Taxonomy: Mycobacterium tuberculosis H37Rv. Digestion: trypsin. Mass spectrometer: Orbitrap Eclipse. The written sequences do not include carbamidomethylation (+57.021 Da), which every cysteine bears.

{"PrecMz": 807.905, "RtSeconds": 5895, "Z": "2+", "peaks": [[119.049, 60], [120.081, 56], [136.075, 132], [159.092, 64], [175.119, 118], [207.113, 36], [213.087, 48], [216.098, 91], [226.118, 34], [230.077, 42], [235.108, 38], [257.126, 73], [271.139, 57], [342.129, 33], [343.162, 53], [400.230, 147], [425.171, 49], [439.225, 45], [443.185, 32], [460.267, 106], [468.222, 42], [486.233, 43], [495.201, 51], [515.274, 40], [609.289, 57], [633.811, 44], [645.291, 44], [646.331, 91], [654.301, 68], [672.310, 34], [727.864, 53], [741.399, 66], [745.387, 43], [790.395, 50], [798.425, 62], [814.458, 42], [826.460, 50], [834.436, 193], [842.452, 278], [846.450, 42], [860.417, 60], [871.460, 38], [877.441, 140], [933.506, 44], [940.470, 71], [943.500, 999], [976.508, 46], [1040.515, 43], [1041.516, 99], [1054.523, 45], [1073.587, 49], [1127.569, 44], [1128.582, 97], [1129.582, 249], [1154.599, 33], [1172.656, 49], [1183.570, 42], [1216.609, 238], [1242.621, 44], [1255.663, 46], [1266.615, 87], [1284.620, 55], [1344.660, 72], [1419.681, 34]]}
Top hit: AAQQSWPTVADWVR
Confidence: almost certain, 99%
Not ruled out: none
Modified residues: none
Molecular formula: C73H107N21O21
Matched intensity: 46%
Taxon: Mycobacterium tuberculosis
Measured neutral mass: 1613.795 Da
Order not fixed by the main ion series: A1-Q3, T8-V9, W12-V13
Fragment assignments: y8 943.500, y9 1129.582, y10 1216.609, y1 175.119, y3 460.267, internal-QS 216.098, y5 646.331, internal-QQ 257.126, y11 1344.660, b6-H2O 654.301, imm W 159.092, b3 271.139, y12-H2O++ 727.864, b10 1040.515, b5 486.233, y7 846.450, b5-H2O 468.222, b6 672.310